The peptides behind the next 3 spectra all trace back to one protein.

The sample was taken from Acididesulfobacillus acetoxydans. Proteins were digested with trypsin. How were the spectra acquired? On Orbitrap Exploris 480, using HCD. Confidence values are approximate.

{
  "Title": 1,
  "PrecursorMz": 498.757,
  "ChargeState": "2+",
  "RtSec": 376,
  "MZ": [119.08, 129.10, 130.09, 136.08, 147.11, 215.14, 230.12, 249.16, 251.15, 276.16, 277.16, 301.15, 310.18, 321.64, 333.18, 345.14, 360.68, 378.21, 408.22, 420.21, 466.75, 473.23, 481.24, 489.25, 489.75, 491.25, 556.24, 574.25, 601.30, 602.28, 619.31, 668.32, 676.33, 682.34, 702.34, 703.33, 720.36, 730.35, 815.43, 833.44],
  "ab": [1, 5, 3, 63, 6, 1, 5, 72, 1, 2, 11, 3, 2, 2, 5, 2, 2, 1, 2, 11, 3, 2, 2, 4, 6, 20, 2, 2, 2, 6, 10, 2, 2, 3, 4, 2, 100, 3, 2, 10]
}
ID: YITQASGEK
Confidence in the match: 0.99
Peak identities: {"y1-H2O": 129.10, "y1-NH3": 130.09, "imm Y": 136.08, "y1": 147.11, "int IT": 215.14, "int TQ": 230.12, "a2": 249.16, "y2": 276.16, "b2": 277.16, "y6-H2O^2+": 301.15, "y3": 333.18, "int ASGE": 345.14, "y7^2+": 360.68, "b3": 378.21, "y8-H2O^2+": 408.22, "y4": 420.21, "p-H2O^2+": 489.75, "y5": 491.25, "y6-H2O": 601.30, "y6-NH3": 602.28, "y6": 619.31, "y7-H2O": 702.34, "y7": 720.36, "y8-H2O": 815.43, "y8": 833.44}

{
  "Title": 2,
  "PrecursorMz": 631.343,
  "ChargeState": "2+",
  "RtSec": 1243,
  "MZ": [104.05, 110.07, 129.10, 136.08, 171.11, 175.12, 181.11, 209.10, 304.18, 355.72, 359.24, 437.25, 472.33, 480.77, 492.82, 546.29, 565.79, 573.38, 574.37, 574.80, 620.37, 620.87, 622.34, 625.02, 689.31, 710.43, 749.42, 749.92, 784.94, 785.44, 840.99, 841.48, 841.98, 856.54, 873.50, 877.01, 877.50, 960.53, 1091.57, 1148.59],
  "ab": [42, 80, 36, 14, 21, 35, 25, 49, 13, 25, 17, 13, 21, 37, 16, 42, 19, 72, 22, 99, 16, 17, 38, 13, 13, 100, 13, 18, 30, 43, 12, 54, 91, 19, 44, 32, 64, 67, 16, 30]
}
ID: IGMSYHTLAIR
Confidence in the match: 0.99
Peak identities: {"imm M": 104.05, "imm H": 110.07, "imm Y": 136.08, "b2": 171.11, "y1": 175.12, "y6^2+": 355.72, "y3": 359.24, "y7^2+": 437.25, "y4": 472.33, "y8^2+": 480.77, "y9^2+": 546.29, "y10-H2O^2+": 565.79, "y5": 573.38, "y10^2+": 574.80, "p-H2O^2+": 622.34, "b6": 689.31, "y6": 710.43, "y7": 873.50, "y8": 960.53, "y9": 1091.57, "y10": 1148.59}

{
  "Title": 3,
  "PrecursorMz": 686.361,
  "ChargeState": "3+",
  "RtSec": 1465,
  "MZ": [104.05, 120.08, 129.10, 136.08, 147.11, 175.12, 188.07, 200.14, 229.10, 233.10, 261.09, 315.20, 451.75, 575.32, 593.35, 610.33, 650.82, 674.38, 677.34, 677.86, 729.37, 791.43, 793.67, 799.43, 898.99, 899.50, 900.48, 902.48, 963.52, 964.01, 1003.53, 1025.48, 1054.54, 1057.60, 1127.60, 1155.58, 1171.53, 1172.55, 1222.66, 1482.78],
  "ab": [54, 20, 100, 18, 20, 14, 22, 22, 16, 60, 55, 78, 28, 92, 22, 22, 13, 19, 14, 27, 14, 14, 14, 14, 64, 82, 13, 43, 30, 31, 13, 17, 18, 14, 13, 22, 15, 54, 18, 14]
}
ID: MEAQLRPVETPMVPYPAK
Confidence in the match: 0.99
Peak identities: {"imm M": 104.05, "y1-H2O": 129.10, "imm Y": 136.08, "y1": 147.11, "y2-H2O": 200.14, "int PM": 229.10, "a2": 233.10, "b2": 261.09, "y3": 315.20, "y8^2+": 451.75, "y5": 575.32, "y6": 674.38, "b6": 729.37, "y14^2+": 799.43, "y16^2+": 898.99, "y16^2+ isotope": 899.50, "y8": 902.48, "y17^2+": 963.52, "y9": 1003.53, "b9": 1054.54, "a10": 1127.60, "b10": 1155.58}

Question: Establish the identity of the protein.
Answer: Uncharacterized protein (DEACI_1604, A0A8S0WXG5).

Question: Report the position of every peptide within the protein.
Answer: MEAQLRPVETPMVPYPAK (7-24), YITQASGEK (25-33), IGMSYHTLAIR (108-118).

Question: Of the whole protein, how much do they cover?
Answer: Coverage 17% (38/227 residues).